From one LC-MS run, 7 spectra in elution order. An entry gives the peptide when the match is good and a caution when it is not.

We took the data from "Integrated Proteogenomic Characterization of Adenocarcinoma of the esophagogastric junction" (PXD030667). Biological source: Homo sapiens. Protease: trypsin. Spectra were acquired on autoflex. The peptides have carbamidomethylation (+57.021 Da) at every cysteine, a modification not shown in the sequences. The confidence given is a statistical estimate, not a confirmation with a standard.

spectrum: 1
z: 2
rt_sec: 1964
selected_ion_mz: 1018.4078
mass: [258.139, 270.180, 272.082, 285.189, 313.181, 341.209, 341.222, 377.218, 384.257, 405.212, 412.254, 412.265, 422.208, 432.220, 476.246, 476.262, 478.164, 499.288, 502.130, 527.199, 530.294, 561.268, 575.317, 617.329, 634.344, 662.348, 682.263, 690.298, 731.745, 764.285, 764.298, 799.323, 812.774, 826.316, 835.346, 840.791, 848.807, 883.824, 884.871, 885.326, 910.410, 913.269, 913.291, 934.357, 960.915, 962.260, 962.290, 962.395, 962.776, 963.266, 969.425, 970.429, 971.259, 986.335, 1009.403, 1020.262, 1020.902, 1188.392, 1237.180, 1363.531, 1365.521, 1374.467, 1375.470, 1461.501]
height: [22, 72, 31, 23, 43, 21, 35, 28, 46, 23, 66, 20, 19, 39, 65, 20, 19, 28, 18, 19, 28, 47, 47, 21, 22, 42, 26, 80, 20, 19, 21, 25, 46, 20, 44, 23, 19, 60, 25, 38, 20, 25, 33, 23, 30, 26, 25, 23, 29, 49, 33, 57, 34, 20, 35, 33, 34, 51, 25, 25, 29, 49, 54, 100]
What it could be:
* GLVAAYSGESDS(ph)EEEQER (prob. 0.90)
* GLVAAYSGES(ph)DSEEEQER (prob. 0.10)
Mass error: -2.2 ppm | Explained intensity: 47% | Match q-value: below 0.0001 | Taxon: Homo sapiens
Ion assignments (first sequence):
270.180,b3
341.222,b4
384.257,a5
405.212,internal VAAY
412.254,b5
432.220,y3
561.268,y4
575.317,b6
662.348,b7
682.263,y12-H3PO4 2+
690.298,y5
799.323,y14-H3PO4 2+
812.774,y13 2+
883.824,y15 2+
969.425,precursor-H3PO4 2+
986.335,y7
1009.403,precursor-H2O 2+
1188.392,y9
1363.531,y12-H3PO4
1374.467,y11
1375.470,y11 isotope
1461.501,y12

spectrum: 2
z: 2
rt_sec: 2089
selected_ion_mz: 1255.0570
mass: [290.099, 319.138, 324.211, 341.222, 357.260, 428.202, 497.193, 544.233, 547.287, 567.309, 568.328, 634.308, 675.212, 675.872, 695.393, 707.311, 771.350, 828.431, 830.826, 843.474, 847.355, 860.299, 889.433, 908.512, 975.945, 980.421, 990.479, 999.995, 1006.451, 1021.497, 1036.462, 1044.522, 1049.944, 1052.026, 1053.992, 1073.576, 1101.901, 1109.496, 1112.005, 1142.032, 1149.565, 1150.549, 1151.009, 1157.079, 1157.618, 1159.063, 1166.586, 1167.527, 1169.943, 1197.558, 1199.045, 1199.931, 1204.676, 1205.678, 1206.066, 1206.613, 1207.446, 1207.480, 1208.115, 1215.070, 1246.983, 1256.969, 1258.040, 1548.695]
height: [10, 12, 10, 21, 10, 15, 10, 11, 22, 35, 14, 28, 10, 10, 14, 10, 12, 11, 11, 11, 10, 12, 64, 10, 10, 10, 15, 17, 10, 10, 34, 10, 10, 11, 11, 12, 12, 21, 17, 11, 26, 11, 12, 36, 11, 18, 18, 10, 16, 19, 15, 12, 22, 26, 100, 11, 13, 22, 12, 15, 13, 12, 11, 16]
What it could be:
* AASS(ph)DQLRDNS(ph)PPPAFKPEPPK (prob. 0.30)
* AAS(ph)SDQLRDNS(ph)PPPAFKPEPPK (prob. 0.20)
* AAS(ph)S(ph)DQLRDNSPPPAFKPEPPK (prob. 0.10)
* another sequence or form (prob. 0.40)
Ion assignments (first sequence):
341.222,y3
567.309,y5
990.479,y17-H2O 2+
1204.676,y11
1205.678,y11 isotope
1206.066,precursor-H3PO4 2+
1207.480,b11-H3PO4

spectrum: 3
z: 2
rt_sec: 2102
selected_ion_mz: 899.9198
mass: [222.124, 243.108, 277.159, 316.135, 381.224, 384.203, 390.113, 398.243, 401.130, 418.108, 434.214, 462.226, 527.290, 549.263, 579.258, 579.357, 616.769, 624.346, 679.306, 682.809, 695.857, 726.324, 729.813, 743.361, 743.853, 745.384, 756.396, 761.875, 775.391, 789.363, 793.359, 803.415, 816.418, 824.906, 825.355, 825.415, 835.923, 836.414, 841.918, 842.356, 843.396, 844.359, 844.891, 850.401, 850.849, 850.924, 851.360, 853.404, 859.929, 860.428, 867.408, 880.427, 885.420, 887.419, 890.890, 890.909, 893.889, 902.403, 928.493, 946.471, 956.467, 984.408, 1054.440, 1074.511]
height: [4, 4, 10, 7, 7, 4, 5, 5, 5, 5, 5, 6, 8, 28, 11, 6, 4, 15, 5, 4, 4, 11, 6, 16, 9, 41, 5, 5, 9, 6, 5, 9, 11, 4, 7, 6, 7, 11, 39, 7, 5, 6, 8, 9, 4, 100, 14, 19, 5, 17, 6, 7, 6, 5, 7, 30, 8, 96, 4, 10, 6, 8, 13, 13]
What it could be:
* KSS(ph)LTQEEAPVSWEK (prob. 0.50)
* KS(ph)SLTQEEAPVSWEK (prob. 0.35)
* KSSLT(ph)QEEAPVSWEK (prob. 0.15)
Taxon: Homo sapiens
Ion assignments (first sequence):
398.243,b4-H3PO4
462.226,y3
549.263,y4
743.361,y13-H3PO4 2+
745.384,y6
816.418,y7
850.924,precursor-H3PO4 2+
885.420,b8-H3PO4
890.909,precursor-H2O 2+
956.467,b9-H3PO4
1054.440,b9
1074.511,y9

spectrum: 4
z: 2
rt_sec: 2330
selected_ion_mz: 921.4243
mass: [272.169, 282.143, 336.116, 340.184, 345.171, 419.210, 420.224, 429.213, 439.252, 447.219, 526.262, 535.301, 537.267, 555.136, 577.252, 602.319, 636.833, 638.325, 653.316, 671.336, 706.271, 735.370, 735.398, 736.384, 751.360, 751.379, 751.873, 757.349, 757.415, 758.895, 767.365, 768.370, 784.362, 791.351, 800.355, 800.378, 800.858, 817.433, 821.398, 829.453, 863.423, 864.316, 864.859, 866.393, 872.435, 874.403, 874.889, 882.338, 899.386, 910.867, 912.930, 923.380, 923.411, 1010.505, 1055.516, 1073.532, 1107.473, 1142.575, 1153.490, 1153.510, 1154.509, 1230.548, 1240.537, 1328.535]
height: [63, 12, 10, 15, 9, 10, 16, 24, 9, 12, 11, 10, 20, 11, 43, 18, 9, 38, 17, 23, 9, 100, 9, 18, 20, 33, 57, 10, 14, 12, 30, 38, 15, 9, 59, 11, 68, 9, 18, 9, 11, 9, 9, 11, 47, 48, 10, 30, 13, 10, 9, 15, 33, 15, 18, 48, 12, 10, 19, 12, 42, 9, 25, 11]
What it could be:
* LEPVYS(ph)PPGSPPPGDPR (prob. 0.85)
* LEPVYSPPGS(ph)PPPGDPR (prob. 0.10)
Mass error: -3.1 ppm | Explained intensity: 47% | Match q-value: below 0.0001 | Taxon: Homo sapiens
Ion assignments (first sequence):
272.169,y2
282.143,internal SPP
340.184,b3
439.252,b4
537.267,y11 2+
602.319,b5
638.325,y6
653.316,y13-H3PO4 2+
671.336,b6-H3PO4
735.370,y7
751.379,y15-H3PO4 2+
791.351,y15-H2O 2+
800.355,y15 2+
800.858,y15 2+ isotope
872.435,precursor-H3PO4 2+
912.930,precursor-NH3 2+
1055.516,y11-H2O
1073.532,y11
1107.473,b10
1142.575,y12-H3PO4
1240.537,y12

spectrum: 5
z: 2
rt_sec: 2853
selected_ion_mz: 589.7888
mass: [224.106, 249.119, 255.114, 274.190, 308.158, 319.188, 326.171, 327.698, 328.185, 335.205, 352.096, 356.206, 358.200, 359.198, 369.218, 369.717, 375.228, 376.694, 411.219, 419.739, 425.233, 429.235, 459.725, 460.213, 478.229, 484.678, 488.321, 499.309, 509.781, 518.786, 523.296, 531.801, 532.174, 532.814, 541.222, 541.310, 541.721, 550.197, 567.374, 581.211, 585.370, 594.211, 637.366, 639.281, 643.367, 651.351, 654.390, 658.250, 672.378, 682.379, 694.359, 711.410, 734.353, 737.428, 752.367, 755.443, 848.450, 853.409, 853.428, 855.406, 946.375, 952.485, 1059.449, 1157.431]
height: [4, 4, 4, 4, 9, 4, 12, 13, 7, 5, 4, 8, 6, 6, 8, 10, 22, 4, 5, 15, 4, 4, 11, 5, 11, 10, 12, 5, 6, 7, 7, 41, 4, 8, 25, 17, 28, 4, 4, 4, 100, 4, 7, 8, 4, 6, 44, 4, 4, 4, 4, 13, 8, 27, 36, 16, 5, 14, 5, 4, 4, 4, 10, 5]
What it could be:
* (pyro)-QITTS(ph)PITVR (prob. 0.99)
Mass error: -9.6 ppm | Explained intensity: 42% | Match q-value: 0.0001 | Taxon: Homo sapiens
Ion assignments:
274.190,y2
308.158,b3-H2O
326.171,b3
327.698,y6-H3PO4 2+
375.228,y3
376.694,y6 2+
488.321,y4
585.370,y5
594.211,b5
654.390,y6-H3PO4
734.353,y6-H2O
752.367,y6
755.443,y7-H3PO4
853.409,y7

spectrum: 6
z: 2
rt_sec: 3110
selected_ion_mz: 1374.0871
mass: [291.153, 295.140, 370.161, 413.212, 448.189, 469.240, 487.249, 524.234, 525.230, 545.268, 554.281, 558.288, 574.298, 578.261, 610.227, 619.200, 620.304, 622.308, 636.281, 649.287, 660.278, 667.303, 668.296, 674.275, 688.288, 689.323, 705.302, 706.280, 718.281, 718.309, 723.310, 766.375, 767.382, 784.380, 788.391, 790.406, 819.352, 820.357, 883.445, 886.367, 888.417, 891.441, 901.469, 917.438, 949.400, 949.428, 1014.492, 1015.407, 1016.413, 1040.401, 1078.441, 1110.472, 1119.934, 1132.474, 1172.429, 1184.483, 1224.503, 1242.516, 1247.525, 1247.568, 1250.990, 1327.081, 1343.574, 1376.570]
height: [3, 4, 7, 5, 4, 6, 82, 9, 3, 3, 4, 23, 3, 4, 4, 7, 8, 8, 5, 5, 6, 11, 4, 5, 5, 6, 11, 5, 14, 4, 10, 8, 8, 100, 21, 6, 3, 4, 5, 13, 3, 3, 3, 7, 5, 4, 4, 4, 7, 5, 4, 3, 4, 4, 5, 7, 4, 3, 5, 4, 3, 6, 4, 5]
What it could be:
* FQSCLSPEEPAPES(ph)PQVPEAPGGSAV (prob. 0.90)
Mass error: -8.6 ppm | Explained intensity: 53% | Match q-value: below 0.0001 | Taxon: Homo sapiens
Ion assignments:
469.240,y6-H2O
487.249,y6
524.234,internal PEEPA
558.288,y7
636.281,b5
705.302,b6-H2O
706.280,b6-NH3
718.281,internal PES(ph)PQV
723.310,b6
766.375,y9-H2O
784.380,y9
820.357,b7
883.445,y10
949.400,b8
1078.441,b9
1343.574,b12

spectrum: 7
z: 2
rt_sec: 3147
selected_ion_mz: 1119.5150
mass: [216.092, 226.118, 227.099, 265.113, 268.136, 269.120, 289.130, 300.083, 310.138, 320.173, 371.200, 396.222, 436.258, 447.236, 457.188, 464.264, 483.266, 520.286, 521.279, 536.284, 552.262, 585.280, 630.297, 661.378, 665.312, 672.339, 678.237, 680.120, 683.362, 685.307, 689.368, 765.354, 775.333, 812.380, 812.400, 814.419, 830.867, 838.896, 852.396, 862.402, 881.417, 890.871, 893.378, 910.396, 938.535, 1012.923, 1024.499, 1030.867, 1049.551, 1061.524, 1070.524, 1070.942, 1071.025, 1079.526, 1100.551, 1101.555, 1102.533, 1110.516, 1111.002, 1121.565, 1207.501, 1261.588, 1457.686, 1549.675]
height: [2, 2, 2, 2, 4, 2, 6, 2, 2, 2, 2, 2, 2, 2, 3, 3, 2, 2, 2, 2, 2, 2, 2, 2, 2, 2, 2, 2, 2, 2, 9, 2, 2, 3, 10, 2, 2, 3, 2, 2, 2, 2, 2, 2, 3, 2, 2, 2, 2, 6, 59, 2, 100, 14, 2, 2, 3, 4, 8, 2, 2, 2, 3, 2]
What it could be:
* (pyro)-QRPVPQPSSAS(ph)LDEYTLMR (prob. 0.55)
* (pyro)-QRPVPQPSS(ph)ASLDEYTLMR (prob. 0.20)
* (pyro)-QRPVPQPS(ph)SASLDEYTLMR (prob. 0.20)
Taxon: Homo sapiens
Ion assignments (first sequence):
268.136,b2
289.130,y2-NH3
447.236,b4-NH3
464.264,b4
520.286,y4
661.378,a6
672.339,b6-NH3
683.362,y5
689.368,b6
775.333,y13 2+
812.400,y6
838.896,y15-H3PO4 2+
910.396,b16 2+
1070.524,precursor-H3PO4 2+
1071.025,precursor-H3PO4 2+ isotope
1100.551,b11-H3PO4
1101.555,b11-H3PO4 isotope
1110.516,precursor-H2O 2+
1111.002,precursor-NH3 2+
1207.501,y9
1457.686,b14-H3PO4
1549.675,y13